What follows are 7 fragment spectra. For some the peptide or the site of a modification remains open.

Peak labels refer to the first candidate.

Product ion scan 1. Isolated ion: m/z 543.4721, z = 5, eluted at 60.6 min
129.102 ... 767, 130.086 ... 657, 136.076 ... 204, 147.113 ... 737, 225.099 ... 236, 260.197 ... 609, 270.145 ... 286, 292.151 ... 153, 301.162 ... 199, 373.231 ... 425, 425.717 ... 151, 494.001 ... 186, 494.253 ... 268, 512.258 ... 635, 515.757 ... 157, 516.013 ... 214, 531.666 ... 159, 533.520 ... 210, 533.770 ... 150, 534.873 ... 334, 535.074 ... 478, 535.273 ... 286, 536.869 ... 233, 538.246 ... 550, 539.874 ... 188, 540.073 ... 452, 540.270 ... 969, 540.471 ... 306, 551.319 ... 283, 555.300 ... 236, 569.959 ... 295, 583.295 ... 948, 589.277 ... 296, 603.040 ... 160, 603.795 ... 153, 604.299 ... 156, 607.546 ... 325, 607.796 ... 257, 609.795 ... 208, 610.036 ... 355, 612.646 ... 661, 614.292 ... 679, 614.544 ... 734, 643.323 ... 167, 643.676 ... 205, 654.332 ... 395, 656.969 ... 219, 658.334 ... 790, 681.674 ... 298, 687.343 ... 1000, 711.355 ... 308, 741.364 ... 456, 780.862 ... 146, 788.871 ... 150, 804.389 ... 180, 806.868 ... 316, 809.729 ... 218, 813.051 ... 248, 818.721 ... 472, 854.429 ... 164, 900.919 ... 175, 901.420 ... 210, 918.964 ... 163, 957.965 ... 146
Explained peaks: [(129.102, "y1-H2O"), (130.086, "y1-NH3"), (136.076, "imm(Y)"), (147.113, "y1"), (225.099, "int(SH)"), (260.197, "y2"), (292.151, "b5²⁺"), (301.162, "b2"), (373.231, "y6²⁺"), (512.258, "b4"), (538.246, "b14³⁺"), (539.874, "p-H2O⁵⁺"), (540.073, "p-NH3⁵⁺"), (540.270, "p-NH3⁵⁺+i"), (540.471, "p-NH3⁵⁺+2i"), (551.319, "y9²⁺"), (555.300, "a5"), (569.959, "y14³⁺"), (583.295, "b5"), (612.646, "y15³⁺"), (654.332, "b6"), (656.969, "b17³⁺"), (658.334, "y16³⁺"), (687.343, "y17³⁺"), (741.364, "b7"), (806.868, "b14²⁺"), (818.721, "b21³⁺"), (854.429, "y14²⁺")]
Call: [+43.0058]-TRPNAASHQGRDYDLNEIRSELK
Probability correct: 90%
Monoisotopic mass: 2712.3328 Da
Mass error: -3.2 ppm
Bond coverage: 11 of 22
Source protein: AT-rich interactive domain-containing protein 4A isoform X2 (LOC113504862, A0A7E5WQX1)
Residues: 828-850
Order not fixed by the main ion series: T1-R2, P3-N4, G10-D14, L15-E17, I18-E21

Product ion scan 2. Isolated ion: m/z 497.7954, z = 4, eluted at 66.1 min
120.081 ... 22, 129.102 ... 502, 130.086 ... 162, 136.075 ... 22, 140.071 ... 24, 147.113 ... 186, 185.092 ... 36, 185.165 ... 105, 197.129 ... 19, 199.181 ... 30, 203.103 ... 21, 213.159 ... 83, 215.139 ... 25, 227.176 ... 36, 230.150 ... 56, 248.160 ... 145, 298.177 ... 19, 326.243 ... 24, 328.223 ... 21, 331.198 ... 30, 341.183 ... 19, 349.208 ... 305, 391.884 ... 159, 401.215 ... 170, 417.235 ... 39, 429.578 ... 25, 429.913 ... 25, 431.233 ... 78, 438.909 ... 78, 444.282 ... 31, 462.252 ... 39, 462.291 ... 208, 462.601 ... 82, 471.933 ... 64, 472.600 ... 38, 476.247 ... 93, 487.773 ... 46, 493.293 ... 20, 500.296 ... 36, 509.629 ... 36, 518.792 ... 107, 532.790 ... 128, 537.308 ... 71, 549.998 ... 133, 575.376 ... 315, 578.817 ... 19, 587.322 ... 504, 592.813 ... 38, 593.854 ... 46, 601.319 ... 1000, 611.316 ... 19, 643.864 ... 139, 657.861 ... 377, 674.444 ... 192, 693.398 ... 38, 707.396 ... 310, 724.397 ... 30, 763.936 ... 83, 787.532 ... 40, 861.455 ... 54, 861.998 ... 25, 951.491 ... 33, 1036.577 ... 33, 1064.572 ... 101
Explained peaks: [(129.102, "y1-H2O"), (130.086, "y1-NH3"), (147.113, "y1"), (185.092, "a2"), (185.165, "int(LV-CO)"), (197.129, "int(PV)"), (199.181, "int(II-CO)"), (203.103, "int(TT)"), (213.159, "int(LV)"), (215.139, "int(IT)"), (227.176, "int(II)"), (230.150, "y2-H2O"), (248.160, "y2"), (326.243, "int(LVI)"), (328.223, "int(IIT)"), (331.198, "y3-H2O"), (341.183, "b3"), (349.208, "y3"), (401.215, "b10³⁺"), (438.909, "b11³⁺"), (444.282, "y4-H2O"), (462.291, "y4"), (471.933, "b12³⁺"), (476.247, "b8²⁺"), (493.293, "p-H2O⁴⁺"), (509.629, "b13³⁺"), (532.790, "b9²⁺"), (537.308, "b5"), (549.998, "y14³⁺"), (575.376, "y5"), (601.319, "b10²⁺"), (611.316, "int(PVERE)"), (657.861, "b11²⁺"), (674.444, "y6"), (707.396, "b12²⁺"), (724.397, "int(PVEREI)"), (763.936, "b13²⁺"), (787.532, "y7"), (861.998, "b15-H2O²⁺"), (951.491, "b8"), (1036.577, "a9"), (1064.572, "b9")]
Call: [-18.0106]-ETKPVEREIHLVIITTK
Probability correct: 70%

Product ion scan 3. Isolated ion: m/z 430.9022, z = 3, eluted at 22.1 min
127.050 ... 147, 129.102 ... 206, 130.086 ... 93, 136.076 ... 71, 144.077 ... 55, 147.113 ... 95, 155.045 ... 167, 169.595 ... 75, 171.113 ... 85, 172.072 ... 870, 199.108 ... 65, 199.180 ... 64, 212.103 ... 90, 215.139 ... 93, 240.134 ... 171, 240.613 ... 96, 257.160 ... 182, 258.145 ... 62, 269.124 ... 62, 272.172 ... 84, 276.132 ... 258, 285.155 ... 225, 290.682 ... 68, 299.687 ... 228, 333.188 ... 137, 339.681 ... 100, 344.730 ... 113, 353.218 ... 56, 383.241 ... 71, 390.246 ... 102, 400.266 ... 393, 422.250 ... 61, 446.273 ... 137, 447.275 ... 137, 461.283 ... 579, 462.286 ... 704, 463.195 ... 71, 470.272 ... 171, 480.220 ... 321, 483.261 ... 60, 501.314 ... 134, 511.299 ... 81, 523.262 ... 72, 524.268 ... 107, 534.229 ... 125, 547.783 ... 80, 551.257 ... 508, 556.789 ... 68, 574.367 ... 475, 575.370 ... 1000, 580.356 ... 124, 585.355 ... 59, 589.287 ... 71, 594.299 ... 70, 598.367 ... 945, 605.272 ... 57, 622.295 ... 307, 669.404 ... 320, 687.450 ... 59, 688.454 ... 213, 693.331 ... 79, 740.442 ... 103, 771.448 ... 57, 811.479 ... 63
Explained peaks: [(129.102, "y1-H2O"), (130.086, "y1-NH3"), (147.113, "y1"), (240.134, "int(AAP)"), (269.124, "b3"), (290.682, "y5-H2O²⁺"), (299.687, "y5²⁺"), (383.241, "y3-NH3"), (400.266, "y3"), (463.195, "b5-NH3"), (480.220, "b5"), (501.314, "y4"), (523.262, "a6"), (534.229, "b6-NH3"), (551.257, "b6"), (580.356, "y5-H2O"), (594.299, "a7"), (598.367, "y5"), (605.272, "b7-NH3"), (622.295, "b7"), (669.404, "y6"), (693.331, "b8"), (740.442, "y7"), (811.479, "y8")]
Call: QGT[-18.0106]PNAAAPTPRK
Probability correct: 85%
Monoisotopic mass: 1289.6840 Da
Mass error: +0.6 ppm
Bond coverage: 8 of 12
Source protein: RE1-silencing transcription factor-like isoform X4 (LOC113493546, A0A7E5VGK3)
Residues: 825-837
Order not fixed by the main ion series: Q1-T3, P4-N5, P11-R12

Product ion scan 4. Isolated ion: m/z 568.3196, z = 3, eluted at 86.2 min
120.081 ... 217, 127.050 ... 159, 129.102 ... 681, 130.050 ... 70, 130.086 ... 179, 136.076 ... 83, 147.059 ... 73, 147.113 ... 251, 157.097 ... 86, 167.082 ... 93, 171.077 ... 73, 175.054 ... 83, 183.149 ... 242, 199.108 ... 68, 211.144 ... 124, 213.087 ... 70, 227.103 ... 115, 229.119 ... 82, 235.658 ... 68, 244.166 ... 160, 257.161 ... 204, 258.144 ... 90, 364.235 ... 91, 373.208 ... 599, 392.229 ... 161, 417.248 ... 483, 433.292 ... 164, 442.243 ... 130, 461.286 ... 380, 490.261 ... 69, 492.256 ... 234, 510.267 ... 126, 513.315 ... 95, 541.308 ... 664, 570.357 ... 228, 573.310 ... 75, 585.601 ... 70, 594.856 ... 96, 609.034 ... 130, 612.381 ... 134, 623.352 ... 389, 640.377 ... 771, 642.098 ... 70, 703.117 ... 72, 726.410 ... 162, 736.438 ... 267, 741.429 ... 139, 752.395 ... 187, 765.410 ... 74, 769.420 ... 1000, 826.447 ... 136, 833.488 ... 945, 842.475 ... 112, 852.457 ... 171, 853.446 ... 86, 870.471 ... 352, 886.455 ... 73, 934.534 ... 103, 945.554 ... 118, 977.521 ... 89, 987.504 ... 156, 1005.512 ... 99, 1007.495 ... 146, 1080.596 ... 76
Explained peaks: [(129.102, "a1"), (130.086, "y1-NH3"), (147.113, "y1"), (157.097, "b1"), (183.149, "int(PL-CO)"), (199.108, "int(TP)"), (211.144, "int(PL)"), (227.103, "int(PE)"), (229.119, "int(EV)"), (258.144, "y2-H2O"), (364.235, "int(LLH)"), (373.208, "y3"), (417.248, "y7²⁺"), (442.243, "b3"), (461.286, "int(PLLH)"), (492.256, "y4-H2O"), (510.267, "y4"), (513.315, "a4"), (541.308, "b4"), (573.310, "y10-NH3²⁺"), (612.381, "a5"), (623.352, "y5"), (640.377, "b5"), (736.438, "y6"), (741.429, "a6"), (752.395, "b6-NH3"), (769.420, "b6"), (833.488, "y7"), (842.475, "a7"), (852.457, "b7-H2O"), (853.446, "b7-NH3"), (870.471, "b7"), (934.534, "y8"), (1080.596, "b9")]
Call: [+43.0058]-LREVVETPLLHPEK
Probability correct: 85%
Monoisotopic mass: 1701.9414 Da
Mass error: -2.6 ppm
Bond coverage: 11 of 13
Source protein: 26S proteasome regulatory subunit 7 (LOC113499378, A0A7E5W5Z7)
Residues: 188-201
Order not fixed by the main ion series: R2-E3, P12-E13

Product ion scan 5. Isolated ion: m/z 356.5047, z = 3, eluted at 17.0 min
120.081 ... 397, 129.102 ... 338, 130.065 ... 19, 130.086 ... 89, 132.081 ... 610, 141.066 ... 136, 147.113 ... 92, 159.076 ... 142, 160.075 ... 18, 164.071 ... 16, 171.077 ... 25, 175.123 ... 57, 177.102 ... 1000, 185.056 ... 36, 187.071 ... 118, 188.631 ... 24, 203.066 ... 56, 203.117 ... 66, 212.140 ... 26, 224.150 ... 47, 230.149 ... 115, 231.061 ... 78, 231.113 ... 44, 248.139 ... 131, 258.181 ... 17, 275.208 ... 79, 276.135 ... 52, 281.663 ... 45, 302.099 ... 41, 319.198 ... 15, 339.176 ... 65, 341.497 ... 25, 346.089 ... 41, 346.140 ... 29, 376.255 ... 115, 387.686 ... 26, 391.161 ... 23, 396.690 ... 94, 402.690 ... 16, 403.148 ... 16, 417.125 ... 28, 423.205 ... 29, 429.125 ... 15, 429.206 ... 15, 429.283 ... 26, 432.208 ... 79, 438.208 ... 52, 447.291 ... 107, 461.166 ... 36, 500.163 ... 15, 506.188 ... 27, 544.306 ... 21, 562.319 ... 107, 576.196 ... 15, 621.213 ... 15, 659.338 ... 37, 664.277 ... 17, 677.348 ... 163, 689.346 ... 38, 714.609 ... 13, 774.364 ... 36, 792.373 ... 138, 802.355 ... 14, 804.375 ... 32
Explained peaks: [(120.081, "imm(F)"), (129.102, "y1-H2O"), (130.086, "y1-NH3"), (147.113, "y1"), (159.076, "int(AD-CO)"), (177.102, "a1"), (187.071, "int(AD)"), (188.631, "y3²⁺"), (203.066, "int(DD-CO)"), (212.140, "int(TK-H2O)"), (224.150, "y4²⁺"), (230.149, "int(TK)"), (231.061, "int(DD)"), (248.139, "a2"), (258.181, "y2-NH3"), (275.208, "y2"), (276.135, "b2"), (281.663, "y5²⁺"), (302.099, "int(ADD)"), (339.176, "y6²⁺"), (346.089, "int(DDD)"), (376.255, "y3"), (387.686, "y7-H2O²⁺"), (391.161, "b3"), (396.690, "y7²⁺"), (403.148, "int(DDAT)"), (417.125, "int(ADDD)"), (423.205, "y8-H2O²⁺"), (429.283, "y4-H2O"), (432.208, "y8²⁺"), (447.291, "y4"), (506.188, "b4"), (544.306, "y5-H2O"), (562.319, "y5"), (621.213, "b5"), (659.338, "y6-H2O"), (677.348, "y6"), (774.364, "y7-H2O"), (792.373, "y7")]
Call: [+57.0215]-FADDDATKK
Probability correct: 85%
Monoisotopic mass: 1066.4931 Da
Mass error: -0.8 ppm
Bond coverage: 8 of 8
Source protein: Uncharacterized protein LOC113496134 (LOC113496134, A0A7E5VRY9)
Residues: 170-178
Order not fixed by the main ion series: none

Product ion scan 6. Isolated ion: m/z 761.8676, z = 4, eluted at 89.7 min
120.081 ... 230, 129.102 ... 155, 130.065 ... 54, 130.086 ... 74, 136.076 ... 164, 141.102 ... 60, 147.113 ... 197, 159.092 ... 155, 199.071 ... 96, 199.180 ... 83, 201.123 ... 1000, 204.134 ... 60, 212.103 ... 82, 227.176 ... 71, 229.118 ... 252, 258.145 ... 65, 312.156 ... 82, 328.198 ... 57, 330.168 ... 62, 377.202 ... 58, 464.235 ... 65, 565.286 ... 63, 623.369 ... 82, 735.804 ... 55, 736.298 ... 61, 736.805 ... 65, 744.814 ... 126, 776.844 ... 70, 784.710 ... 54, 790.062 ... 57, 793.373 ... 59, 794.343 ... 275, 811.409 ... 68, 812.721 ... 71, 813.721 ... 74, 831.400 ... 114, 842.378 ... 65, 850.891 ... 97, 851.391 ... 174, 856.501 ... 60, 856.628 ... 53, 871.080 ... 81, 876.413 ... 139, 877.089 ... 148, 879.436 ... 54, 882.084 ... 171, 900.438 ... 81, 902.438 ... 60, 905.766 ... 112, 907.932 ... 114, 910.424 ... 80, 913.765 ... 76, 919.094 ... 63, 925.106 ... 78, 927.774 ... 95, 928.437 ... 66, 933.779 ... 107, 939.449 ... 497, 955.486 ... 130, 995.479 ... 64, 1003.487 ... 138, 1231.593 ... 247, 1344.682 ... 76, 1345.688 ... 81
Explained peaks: [(120.081, "imm(F)"), (129.102, "y1-H2O"), (130.086, "y1-NH3"), (147.113, "y1"), (199.180, "int(LL-CO)"), (201.123, "a2"), (227.176, "int(LL)"), (229.118, "b2"), (258.145, "y2-H2O"), (312.156, "b3-H2O"), (330.168, "b3"), (377.202, "y3"), (464.235, "y4"), (565.286, "y5"), (735.804, "y13-H2O²⁺"), (736.298, "y13-NH3²⁺"), (736.805, "y13-NH3²⁺+i"), (744.814, "y13²⁺"), (793.373, "y7"), (794.343, "y14²⁺"), (842.378, "y15-NH3²⁺"), (850.891, "y15²⁺"), (851.391, "y15²⁺+i"), (876.413, "y8-H2O"), (882.084, "y23³⁺"), (902.438, "b16-H2O²⁺"), (905.766, "y24³⁺"), (939.449, "y25³⁺"), (955.486, "b9"), (1231.593, "b11"), (1344.682, "b12"), (1345.688, "b12+i")]
Call: DLTAPRATEFELLVQDNNTTNNTSTEK plus a sodium ion in place of a proton (+21.982 Da), site not determined
Probability correct: 90%
Source protein: Kinesin-like protein KIF20B isoform X1 (LOC113499871, A0A7E5W7P1)
Residues: 1277-1303

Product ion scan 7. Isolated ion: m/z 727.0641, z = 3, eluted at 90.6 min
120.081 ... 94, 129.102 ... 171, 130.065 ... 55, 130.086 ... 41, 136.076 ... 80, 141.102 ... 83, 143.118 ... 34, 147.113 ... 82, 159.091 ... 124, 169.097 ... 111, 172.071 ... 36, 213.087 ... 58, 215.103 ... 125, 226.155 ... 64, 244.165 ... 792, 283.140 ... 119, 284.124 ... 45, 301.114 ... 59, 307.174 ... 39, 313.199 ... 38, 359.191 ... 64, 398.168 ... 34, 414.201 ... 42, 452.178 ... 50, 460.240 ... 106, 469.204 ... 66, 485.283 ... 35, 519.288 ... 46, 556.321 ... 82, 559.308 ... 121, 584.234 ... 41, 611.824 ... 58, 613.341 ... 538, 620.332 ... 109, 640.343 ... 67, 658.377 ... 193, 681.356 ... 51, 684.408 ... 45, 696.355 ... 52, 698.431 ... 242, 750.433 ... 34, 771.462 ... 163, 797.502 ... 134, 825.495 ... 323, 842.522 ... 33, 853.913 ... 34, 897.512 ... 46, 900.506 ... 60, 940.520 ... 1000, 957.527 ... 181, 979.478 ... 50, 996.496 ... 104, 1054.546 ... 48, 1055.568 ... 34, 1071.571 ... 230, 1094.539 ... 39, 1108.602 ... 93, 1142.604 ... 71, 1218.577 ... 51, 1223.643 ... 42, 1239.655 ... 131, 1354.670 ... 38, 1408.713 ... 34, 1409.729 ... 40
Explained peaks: [(129.102, "a1"), (130.086, "y1-NH3"), (141.102, "int(PA-CO)"), (147.113, "y1"), (169.097, "int(PA)"), (172.071, "int(NG)"), (213.087, "int(DP)"), (215.103, "int(VD)"), (226.155, "y2-H2O"), (244.165, "y2"), (283.140, "int(PAN)"), (284.124, "int(DPA)"), (301.114, "int(NGE)"), (307.174, "b6²⁺"), (313.199, "b2"), (359.191, "y3"), (398.168, "int(DPAN)"), (414.201, "int(NGEI)"), (460.240, "y4"), (469.204, "int(PANGE)"), (485.283, "b4"), (519.288, "b10²⁺"), (556.321, "b5"), (559.308, "y5"), (611.824, "b12²⁺"), (613.341, "b6"), (620.332, "y12²⁺"), (640.343, "b13²⁺"), (658.377, "y6"), (696.355, "b14-NH3²⁺"), (771.462, "y7"), (797.502, "a8"), (825.495, "b8"), (900.506, "y8"), (940.520, "b9"), (957.527, "y9"), (1054.546, "y10-NH3"), (1071.571, "y10"), (1108.602, "b11"), (1142.604, "y11"), (1239.655, "y12"), (1354.670, "y13"), (1408.713, "b14"), (1409.729, "b14+i")]
Call: [+43.0058]-IRTAAGIVDPANGEIVVTDPK
Probability correct: 85%
Monoisotopic mass: 2178.1644 Da
Mass error: +2.8 ppm
Bond coverage: 17 of 20
Source protein: Protein 4.1 homolog isoform X1 (LOC113494423, A0A7E5VJS5)
Residues: 1820-1840
Order not fixed by the main ion series: I1-R2, T3-A4, I7-V8

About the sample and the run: The sample analysed here came from Trichoplusia ni. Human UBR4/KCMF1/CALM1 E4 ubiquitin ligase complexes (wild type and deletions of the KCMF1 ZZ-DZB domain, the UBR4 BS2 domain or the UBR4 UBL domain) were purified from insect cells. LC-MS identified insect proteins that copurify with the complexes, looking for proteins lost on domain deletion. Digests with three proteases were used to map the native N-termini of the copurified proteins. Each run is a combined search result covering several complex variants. Conditions of this sample: strain: High Five cells; material: purified recombinant human UBR4/KCMF1/CALM1 complex with copurified insect proteins; extract: HisTrap affinity and size-exclusion purification. Digestion was done with trypsin. Fragmentation: HCD; instrument: Orbitrap Exploris 480.